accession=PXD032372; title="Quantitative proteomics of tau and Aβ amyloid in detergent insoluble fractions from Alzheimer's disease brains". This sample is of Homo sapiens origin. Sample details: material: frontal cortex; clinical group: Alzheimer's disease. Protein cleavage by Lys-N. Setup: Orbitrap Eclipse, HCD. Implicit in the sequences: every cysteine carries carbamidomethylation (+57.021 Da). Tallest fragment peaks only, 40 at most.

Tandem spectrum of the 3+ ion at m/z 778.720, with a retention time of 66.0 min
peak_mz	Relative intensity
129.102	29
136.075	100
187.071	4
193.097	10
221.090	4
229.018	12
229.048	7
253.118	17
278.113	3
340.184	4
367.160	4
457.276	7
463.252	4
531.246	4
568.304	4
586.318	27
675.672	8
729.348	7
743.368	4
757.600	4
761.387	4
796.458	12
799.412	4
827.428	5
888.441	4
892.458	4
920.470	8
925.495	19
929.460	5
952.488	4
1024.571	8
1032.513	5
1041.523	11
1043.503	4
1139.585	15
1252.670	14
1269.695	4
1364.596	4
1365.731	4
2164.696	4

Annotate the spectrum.
Imm-Y (136.075); internal-GE (187.071); internal-GY-28 (193.097); internal-GY (221.090); y2 (253.118); internal-GGY (278.113); internal-EPL (340.184); y4 (367.160); b5 (457.276); b9^2 (463.252); b6-18 (568.304); b6 (586.318); b8 (796.458); b16^2 (827.428); b18^2 (920.470); b9 (925.495); b10 (1024.571); b21-18^2 (1032.513); b21^2 (1041.523); b11 (1139.585); b12 (1252.670)

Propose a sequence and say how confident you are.
KSLGAEPLEVDLKESGEGQGGYA
Chance of being right: 0.99
Could also be: none found